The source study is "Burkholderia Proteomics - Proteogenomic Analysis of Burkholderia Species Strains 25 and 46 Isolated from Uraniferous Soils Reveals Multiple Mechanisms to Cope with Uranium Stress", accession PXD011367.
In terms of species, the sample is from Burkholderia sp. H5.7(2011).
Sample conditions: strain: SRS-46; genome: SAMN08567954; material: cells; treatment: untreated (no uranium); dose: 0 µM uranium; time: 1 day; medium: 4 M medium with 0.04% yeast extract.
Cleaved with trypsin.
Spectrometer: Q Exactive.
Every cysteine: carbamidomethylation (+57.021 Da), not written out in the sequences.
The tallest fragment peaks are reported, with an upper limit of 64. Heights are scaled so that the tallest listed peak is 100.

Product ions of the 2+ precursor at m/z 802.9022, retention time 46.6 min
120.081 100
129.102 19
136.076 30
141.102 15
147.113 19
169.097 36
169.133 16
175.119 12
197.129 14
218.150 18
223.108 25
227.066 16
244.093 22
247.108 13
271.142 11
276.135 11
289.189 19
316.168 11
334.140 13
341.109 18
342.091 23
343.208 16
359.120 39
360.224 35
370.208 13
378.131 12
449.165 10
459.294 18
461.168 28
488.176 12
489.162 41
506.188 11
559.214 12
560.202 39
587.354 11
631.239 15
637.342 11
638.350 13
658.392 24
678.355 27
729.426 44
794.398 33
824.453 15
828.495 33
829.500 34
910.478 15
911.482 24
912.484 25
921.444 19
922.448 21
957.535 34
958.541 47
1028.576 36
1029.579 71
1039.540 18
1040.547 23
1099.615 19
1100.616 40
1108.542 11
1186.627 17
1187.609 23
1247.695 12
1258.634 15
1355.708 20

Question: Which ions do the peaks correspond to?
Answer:
120.081,imm F
129.102,y1-H2O
147.113,y1
218.150,y2
227.066,b2-NH3
244.093,b2
271.142,internal AAQ
289.189,y3
334.140,internal DFA
341.109,b3-H2O
342.091,b3-NH3
359.120,b3
360.224,y4
370.208,internal VAAQ
378.131,internal DDF
449.165,internal DDFA
459.294,y5
488.176,b4-H2O
489.162,b4-NH3
506.188,b4
559.214,b5-H2O
560.202,b5-NH3
587.354,y6
631.239,b6-NH3
658.392,y7
729.426,y8
828.495,y9
829.500,y9 13C
957.535,y10
1028.576,y11
1099.615,y12

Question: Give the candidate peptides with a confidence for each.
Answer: QDDFAAEVAAQVAAAK
P(correct): 99%